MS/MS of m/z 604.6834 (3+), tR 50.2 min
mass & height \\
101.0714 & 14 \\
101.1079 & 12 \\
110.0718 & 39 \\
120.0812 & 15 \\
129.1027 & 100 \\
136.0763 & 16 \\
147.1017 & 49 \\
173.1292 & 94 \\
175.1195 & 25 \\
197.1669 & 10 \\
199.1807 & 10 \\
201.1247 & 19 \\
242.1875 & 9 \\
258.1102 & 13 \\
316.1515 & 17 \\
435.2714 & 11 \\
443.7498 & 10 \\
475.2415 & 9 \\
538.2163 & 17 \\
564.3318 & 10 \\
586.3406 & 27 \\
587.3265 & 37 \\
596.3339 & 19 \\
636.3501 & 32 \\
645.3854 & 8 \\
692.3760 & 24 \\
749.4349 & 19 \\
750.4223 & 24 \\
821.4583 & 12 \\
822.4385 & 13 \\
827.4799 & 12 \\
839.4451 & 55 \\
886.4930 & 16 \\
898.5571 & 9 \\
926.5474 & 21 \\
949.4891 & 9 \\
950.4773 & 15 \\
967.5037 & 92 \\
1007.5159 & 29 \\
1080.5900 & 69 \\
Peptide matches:
#1 RQVQTTLVHILNAYR (very likely, 90%)
Modified residues: none
Molecular formula: C80H134N26O22
Precursor error: +6.5 ppm
Share of listed intensity explained: 21%
Protein's organism: Saccharomyces cerevisiae
Observed mass: 1811.028 Da
Residues whose order the peaks leave open: R1-L7, N12-Y14
Peak identities: 110.0718: imm H, 636.3501: y5, 175.1195: y1, 926.5474: b8, 749.4349: y6, 886.4930: y7, 136.0763: imm Y, 101.0714: imm Q, 827.4799: b7, 443.7498: y7++, 898.5571: a8, 645.3854: b11++
Probable second peptide in the scan: KLQFQEFLR, 2+, precursor 604.84. Ions: 242.1875: b2, 435.2714: y3, 692.3760: y5, 839.4451: y6, 967.5037: y7, 1080.5900: y8

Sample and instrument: Species: Saccharomyces cerevisiae. Sample details: material: mitochondria; genotype: fmp40 deletion; method: Orbitrap Exploris 480, DDA positive mode. Digested with trypsin. Precursors were fragmented using HCD.